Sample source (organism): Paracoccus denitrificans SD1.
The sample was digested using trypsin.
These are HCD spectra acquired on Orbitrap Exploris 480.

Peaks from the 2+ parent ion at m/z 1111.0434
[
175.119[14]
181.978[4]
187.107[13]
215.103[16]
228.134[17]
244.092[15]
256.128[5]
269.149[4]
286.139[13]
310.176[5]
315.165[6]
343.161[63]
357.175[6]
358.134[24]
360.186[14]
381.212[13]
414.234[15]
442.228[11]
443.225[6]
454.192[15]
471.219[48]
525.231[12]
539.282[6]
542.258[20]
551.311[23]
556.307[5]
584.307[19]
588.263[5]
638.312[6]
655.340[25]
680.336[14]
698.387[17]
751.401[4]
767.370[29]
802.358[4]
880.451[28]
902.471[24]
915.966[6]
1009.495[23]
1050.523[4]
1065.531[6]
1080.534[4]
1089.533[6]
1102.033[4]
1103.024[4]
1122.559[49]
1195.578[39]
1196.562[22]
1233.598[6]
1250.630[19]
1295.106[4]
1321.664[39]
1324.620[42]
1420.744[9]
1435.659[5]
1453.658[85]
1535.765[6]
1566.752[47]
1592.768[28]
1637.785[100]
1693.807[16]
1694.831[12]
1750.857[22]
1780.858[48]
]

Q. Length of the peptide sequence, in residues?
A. Residue count: 18.

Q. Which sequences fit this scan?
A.
1. INDQIAIEEWELSEQFTR | 0.99

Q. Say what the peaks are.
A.
y1	175.119
b2	228.134
internal DQ	244.092
a3	315.165
b3	343.161
internal DQI	357.175
internal NDQ	358.134
a4	443.225
b4-NH3	454.192
b4	471.219
a5	556.307
b5	584.307
b6-NH3	638.312
b6	655.340
y5	680.336
b7-NH3	751.401
y6	767.370
y7	880.451
y8	1009.495
precursor-H2O²⁺	1102.033
y9	1195.578
y10	1324.620
y11-H2O	1435.659
y11	1453.658
y12	1566.752
y13	1637.785
y14	1750.857
Apparently also in the isolation window: DVAGVSTGDVAQGYGFFGLAYK (2+), giving b2 215.103, b3 286.139, y2 310.176, y3 381.212, b5 442.228, y6 698.387, b9 802.358, y8 902.471, y10 1122.559, y12 1321.664, y15 1592.768, y17 1780.858